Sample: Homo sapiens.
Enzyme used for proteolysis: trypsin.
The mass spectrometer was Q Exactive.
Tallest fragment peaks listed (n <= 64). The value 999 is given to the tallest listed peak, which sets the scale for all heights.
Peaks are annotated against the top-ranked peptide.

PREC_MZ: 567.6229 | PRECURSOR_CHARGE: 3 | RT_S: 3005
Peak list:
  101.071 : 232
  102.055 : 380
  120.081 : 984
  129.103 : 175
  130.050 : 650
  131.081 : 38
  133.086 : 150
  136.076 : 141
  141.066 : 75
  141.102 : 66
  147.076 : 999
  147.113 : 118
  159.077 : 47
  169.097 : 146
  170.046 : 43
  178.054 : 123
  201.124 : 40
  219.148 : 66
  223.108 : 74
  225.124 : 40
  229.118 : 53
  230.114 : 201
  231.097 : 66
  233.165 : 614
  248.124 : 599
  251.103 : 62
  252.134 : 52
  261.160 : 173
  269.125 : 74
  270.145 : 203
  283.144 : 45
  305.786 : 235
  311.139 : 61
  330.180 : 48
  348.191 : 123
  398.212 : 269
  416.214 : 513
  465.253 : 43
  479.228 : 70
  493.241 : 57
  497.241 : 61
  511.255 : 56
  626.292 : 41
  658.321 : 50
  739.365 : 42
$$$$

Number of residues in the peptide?
Residues: 15.

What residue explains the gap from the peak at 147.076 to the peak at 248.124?
For a gap of 101.048, the match is threonine (T), with residue mass 101.048.

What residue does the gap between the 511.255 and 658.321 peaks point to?
A residue mass of 147.068, that of phenylalanine (F), matches the observed gap of 147.066.

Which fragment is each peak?
147.076 y(1); 248.124 y(2); 416.214 y(4); 261.160 b(2); 348.191 b(3); 511.255 b(4); 658.321 b(5); 130.050 y(1)-NH3; 230.114 y(2)-H2O; 231.097 y(2)-NH3; 330.180 b(3)-H2O; 493.241 b(4)-H2O; 233.165 a(2); 131.081 int(GT-CO); 141.066 int(GT-H2O); 141.102 int(PA-CO); 159.077 int(GT); 169.097 int(PA); 201.124 int(LS); 223.108 int(SY-CO); 229.118 int(VE); 251.103 int(SY); 252.134 int(PAT-H2O); 270.145 int(PAT); 283.144 int(YF-CO); 311.139 int(YF); 497.241 int(SYFV); 101.071 Imm-Q; 102.055 Imm-E; 120.081 Imm-F; 136.076 Imm-Y

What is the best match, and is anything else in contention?
FLSYFVELGTQPATQ 99%

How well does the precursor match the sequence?
Computed m/z 567.6225, giving +0.7 ppm error.

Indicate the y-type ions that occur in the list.
y1, y2 and y4.

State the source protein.
Apolipoprotein A-II (APOA2, P02652), residues 86 to 100.